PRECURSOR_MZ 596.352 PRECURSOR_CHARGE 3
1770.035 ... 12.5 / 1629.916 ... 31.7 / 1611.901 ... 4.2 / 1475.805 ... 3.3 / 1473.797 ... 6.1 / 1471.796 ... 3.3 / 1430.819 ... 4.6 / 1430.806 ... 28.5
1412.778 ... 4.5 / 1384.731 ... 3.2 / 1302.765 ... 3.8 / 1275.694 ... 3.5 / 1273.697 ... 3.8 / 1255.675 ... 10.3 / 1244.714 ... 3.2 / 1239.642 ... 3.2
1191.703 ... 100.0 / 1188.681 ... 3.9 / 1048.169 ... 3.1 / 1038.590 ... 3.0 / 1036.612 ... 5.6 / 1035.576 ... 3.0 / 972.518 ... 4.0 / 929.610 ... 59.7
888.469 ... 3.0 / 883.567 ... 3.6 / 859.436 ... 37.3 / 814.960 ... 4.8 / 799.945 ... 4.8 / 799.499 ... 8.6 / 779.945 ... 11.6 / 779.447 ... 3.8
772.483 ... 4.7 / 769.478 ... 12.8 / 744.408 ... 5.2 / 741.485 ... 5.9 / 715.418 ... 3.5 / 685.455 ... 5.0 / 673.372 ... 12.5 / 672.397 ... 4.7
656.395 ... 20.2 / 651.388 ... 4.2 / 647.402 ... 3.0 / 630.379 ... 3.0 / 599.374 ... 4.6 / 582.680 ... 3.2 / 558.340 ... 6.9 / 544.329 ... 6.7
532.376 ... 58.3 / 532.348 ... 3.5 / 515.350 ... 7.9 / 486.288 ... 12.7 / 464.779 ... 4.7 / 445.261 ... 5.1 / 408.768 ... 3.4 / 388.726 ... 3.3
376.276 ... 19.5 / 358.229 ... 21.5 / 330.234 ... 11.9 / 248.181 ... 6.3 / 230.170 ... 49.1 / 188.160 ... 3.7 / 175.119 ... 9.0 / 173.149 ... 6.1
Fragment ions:
- 175.119: y1 +R
- 532.376: y2 +K(+229.16)
- 647.402: y3 +D
- 388.726: y4²⁺ +E
- 1188.681: y8
- 651.388: y9²⁺ +L
- 715.418: y10²⁺ +Q
- 358.229: b1 +(+229.16)-Q
- 486.288: b2 +Q
- 599.374: b3 +L
- 656.395: b4 +G
- 769.478: b5 +L
- 1255.675: b9
- 515.350: y2-NH3
- 630.379: y3-NH3
- 888.469: y5-NH3
- 1412.778: y10-NH3
- 330.234: a1
- 741.485: a5
- 230.170: tag ion
Candidate: (+229.16)-QQLGLLEEDK(+229.16)R (prob. 99%)
Mods: a TMT 6/10/11-plex tag on the N-terminus and a TMT 6/10/11-plex tag on K10; Formula: C72[13C]8H137N19[15N]2O24; Calculated monoisotopic mass: 1786.0354 Da; Share of listed intensity explained: 35%; Organism: Canis lupus; Observed mass: 1786.034 Da

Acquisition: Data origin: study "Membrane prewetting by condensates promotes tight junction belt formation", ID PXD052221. In terms of species, the sample is from Canis lupus familiaris. Experimental condition: strain: MDCK-II. The peptides come from proteins digested with trypsin. Measured on Orbitrap Fusion Lumos.